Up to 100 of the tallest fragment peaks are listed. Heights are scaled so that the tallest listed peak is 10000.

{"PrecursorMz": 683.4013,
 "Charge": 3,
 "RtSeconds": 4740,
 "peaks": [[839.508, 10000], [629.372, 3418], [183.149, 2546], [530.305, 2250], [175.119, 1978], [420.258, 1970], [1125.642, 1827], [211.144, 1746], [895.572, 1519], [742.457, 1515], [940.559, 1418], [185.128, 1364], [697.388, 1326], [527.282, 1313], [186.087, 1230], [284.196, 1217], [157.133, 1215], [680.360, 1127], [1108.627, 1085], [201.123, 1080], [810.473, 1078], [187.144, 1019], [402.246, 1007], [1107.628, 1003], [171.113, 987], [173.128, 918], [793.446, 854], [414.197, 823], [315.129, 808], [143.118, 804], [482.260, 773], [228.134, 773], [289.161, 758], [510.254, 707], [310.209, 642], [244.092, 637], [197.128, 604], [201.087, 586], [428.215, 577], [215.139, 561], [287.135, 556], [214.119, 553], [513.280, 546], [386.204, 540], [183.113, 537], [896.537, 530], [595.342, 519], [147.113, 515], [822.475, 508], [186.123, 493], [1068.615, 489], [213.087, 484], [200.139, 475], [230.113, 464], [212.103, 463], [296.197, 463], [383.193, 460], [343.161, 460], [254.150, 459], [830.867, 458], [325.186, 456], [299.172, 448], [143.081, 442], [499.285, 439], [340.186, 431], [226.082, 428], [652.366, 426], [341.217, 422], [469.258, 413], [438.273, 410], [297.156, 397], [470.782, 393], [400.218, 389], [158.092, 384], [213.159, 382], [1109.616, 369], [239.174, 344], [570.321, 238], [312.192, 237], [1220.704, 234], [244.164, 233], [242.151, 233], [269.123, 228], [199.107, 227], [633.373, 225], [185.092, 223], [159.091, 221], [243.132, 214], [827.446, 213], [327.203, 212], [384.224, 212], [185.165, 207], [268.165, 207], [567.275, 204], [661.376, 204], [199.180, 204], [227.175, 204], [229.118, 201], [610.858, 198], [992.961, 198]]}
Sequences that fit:
1. IAENVLGLIGQTPLVQLNR, probability 0.99
Mods: none; Elemental formula: C91H158N26O27; Calculated monoisotopic mass: 2047.1790 Da; Matched intensity: 77%; Bonds covered: 15 of 18; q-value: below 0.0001; From protein: Tryptophan synthase beta chain-like PALP domain-containing protein (PTTT1_LOCUS30265, A0A8J9T8I4); Position in protein: 15-33; Residues the ladder does not order: I1-A2, E3-N4, L6-G7
Ions assigned: 839.508 is y7 | 629.372 is y5 | 183.149 is int. PL-CO | 530.305 is y4 | 175.119 is y1 | 420.258 is y7^2 | 1125.642 is y10 | 211.144 is int. PL | 742.457 is y6 | 940.559 is y8 | 185.128 is b2 | 697.388 is b7 | 527.282 is b5 | 186.087 is int. GQ | 284.196 is int. LGL | 157.133 is a2 | 680.360 is b7-NH3 | 1108.627 is b11 | 810.473 is b8 | 402.246 is y3 | 1107.628 is y10-H2O | 171.113 is int. LG | 793.446 is b8-NH3 | 414.197 is int. AENV | 315.129 is int. AEN | 143.118 is int. LG-CO | 228.134 is int. VQ | 289.161 is y2 | 510.254 is b5-NH3 | 244.092 is int. EN | 201.087 is int. AE | 428.215 is b4 | 287.135 is int. GQT | 214.119 is int. NV | 513.280 is y4-NH3 | 822.475 is y7-NH3 | 186.123 is int. NV-CO | 1068.615 is y9 | 200.139 is int. VQ-CO | 230.113 is int. QT | 212.103 is int. QT-H2O | 343.161 is int. ENV | 299.172 is int. IGQ | 499.285 is a5 | 226.082 is int. EN-H2O | 341.217 is int. LVQ | 438.273 is int. PLVQ | 470.782 is y8^2 | 400.218 is a4 | 158.092 is y1-NH3 | 213.159 is int. VL | 312.192 is int. TPL | 1220.704 is y11-H2O | 242.151 is int. QL | 269.123 is int. GQT-H2O | 199.107 is int. TP | 327.203 is int. NVL | 384.224 is int. NVLG | 185.165 is int. VL-CO | 199.180 is int. LI-CO | 227.175 is int. LI | 610.858 is y11-H2O^2

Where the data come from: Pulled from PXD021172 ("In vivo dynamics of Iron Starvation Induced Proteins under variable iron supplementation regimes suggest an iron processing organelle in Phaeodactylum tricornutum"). The sample under study is from Phaeodactylum tricornutum. Recorded for this sample: material: cells. The peptides result from digestion with trypsin. For these measurements the instrument was Q Exactive Plus.